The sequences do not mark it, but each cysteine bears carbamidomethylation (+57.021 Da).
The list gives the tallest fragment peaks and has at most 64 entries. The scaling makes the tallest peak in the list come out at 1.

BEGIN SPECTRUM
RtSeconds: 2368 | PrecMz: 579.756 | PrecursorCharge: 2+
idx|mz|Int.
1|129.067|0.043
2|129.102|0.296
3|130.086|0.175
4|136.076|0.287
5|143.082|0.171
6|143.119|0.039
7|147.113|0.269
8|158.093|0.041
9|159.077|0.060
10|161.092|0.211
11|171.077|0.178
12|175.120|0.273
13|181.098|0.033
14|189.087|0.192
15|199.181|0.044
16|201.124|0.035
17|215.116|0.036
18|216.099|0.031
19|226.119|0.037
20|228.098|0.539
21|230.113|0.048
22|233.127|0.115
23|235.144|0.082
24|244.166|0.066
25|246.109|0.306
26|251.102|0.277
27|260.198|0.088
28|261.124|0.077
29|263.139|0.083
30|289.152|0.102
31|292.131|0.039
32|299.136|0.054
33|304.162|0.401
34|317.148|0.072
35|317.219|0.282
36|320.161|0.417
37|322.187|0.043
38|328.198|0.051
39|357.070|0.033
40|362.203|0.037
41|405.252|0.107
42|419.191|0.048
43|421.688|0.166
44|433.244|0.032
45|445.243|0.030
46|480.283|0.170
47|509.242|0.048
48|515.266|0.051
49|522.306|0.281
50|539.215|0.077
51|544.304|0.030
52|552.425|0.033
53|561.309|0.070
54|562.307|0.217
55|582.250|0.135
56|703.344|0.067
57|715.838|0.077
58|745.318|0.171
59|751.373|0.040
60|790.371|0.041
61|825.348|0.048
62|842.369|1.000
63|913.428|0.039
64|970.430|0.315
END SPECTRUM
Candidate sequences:
#1 STGAPYYDER [firm, 99%]
Mods: none | Calculated monoisotopic mass: 1157.4989 Da | Explained intensity: 56% | Backbone bonds with an ion: 8 of 9 | Residues whose order the peaks leave open: S1-T2
What each peak is:
m/z 175.120: y(1)
m/z 304.162: y(2)
m/z 419.191: y(3)
m/z 582.250: y(4)
m/z 745.318: y(5)
m/z 842.369: y(6)
m/z 421.688: y(6)++
m/z 970.430: y(8)
m/z 189.087: b(2)
m/z 246.109: b(3)
m/z 317.148: b(4)
m/z 158.093: y(1)-NH3
m/z 825.348: y(6)-NH3
m/z 171.077: b(2)-H2O
m/z 228.098: b(3)-H2O
m/z 299.136: b(4)-H2O
m/z 161.092: a(2)
m/z 289.152: a(4)
m/z 129.067: int(GA)
m/z 159.077: int(TG)
m/z 226.119: int(GAP)
m/z 230.113: int(TGA)
m/z 233.127: int(PY-CO)
m/z 261.124: int(PY)
m/z 539.215: int(PYYD)
m/z 136.076: imm Y

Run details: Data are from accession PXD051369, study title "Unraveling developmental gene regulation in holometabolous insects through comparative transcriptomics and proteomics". In terms of species, the sample is from Bombyx mori. Conditions of this sample: material: whole animal; time: egg, freshly laid (white); stage: egg. Proteins were digested with trypsin. These are HCD spectra acquired on Orbitrap Exploris 480.